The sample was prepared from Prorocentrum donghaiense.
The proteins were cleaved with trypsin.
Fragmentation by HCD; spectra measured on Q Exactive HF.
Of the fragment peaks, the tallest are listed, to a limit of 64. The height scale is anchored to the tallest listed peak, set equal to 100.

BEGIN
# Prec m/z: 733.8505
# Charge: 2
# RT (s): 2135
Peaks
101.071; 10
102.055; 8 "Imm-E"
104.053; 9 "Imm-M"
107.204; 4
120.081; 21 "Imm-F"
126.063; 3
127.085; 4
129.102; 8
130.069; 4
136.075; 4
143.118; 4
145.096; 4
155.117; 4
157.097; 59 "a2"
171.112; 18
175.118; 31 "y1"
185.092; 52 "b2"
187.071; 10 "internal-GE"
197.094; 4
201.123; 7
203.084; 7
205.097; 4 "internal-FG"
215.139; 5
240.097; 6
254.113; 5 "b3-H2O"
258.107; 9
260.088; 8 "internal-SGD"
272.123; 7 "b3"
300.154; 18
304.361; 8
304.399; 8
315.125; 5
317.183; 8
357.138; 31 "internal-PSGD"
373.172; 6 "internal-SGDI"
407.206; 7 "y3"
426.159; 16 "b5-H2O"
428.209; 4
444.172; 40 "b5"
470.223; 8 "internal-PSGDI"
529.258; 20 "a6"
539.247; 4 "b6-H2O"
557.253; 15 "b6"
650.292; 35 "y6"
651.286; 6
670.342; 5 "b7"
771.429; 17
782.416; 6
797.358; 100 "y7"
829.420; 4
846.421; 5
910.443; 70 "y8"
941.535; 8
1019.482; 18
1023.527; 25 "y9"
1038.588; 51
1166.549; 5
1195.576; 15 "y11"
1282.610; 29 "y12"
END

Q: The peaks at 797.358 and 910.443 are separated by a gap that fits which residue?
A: Difference 113.085, in line with leucine or isoleucine (L/I) (residue mass 113.084).

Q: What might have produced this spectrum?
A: SPSGDIIFGGETMR
Confidence: 0.99

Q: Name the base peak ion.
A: Peak m/z 797.358 -> y7: the last 7 residues (FGGETMR), charge 1+.

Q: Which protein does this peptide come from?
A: Photosystem II CP43 protein (psbC, Q5DWT7, Prorocentrum micans), residues 307 to 320.

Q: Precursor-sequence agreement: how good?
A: That is an error of -0.5 ppm, since the calculated m/z is 733.8508.

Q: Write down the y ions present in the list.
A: y1, y3, y6, y7, y8, y9, y11 and y12.